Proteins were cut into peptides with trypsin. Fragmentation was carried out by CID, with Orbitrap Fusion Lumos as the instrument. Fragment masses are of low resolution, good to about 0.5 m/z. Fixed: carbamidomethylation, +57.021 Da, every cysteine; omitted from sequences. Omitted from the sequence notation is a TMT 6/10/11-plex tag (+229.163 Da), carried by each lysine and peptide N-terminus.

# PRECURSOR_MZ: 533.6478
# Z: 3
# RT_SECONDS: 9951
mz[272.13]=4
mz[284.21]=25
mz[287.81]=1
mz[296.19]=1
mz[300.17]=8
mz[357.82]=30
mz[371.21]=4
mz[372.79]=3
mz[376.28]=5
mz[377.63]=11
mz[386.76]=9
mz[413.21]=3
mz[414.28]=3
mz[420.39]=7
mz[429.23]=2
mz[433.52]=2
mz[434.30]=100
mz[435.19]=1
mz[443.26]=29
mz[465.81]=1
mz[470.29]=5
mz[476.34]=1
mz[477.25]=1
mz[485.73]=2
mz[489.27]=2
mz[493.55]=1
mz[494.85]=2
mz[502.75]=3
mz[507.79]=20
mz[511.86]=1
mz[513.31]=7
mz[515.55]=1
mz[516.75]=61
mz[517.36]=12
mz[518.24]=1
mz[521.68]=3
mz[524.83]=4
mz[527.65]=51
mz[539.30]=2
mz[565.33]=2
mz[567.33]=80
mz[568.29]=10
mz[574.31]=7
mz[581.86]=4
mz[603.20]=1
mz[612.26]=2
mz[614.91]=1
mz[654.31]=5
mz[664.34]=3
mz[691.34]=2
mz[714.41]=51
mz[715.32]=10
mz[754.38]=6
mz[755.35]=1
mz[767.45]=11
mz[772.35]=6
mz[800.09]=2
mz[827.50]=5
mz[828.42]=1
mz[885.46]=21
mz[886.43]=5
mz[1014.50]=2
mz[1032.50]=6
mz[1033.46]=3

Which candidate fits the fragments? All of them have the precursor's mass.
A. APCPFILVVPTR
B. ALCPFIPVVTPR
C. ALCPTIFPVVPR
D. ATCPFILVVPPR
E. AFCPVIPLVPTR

Chosen: C (ALCPTIFPVVPR).

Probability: 99%
Matched peaks: b6-H2O++ at 434.30, y5 at 567.33, b7++ at 516.75, precursor-H2O+++ at 527.65, y6 at 714.41, y6++ at 357.82, b6++ at 443.26, y5++ at 284.21, b6 at 885.46, b7-H2O++ at 507.79, y5 isotope at 568.29, y6 isotope at 715.32, b5++ at 386.76, y9++ at 513.31, b3 at 574.31, b5-H2O at 754.38, b7 at 1032.50, b5 at 772.35, y4 at 470.29, y7 at 827.50, b6 isotope at 886.43, y2 at 272.13, y3 at 371.21, b7 isotope at 1033.46, b10++ at 664.34, b8++ at 565.33, y7 isotope at 828.42, b5-H2O isotope at 755.35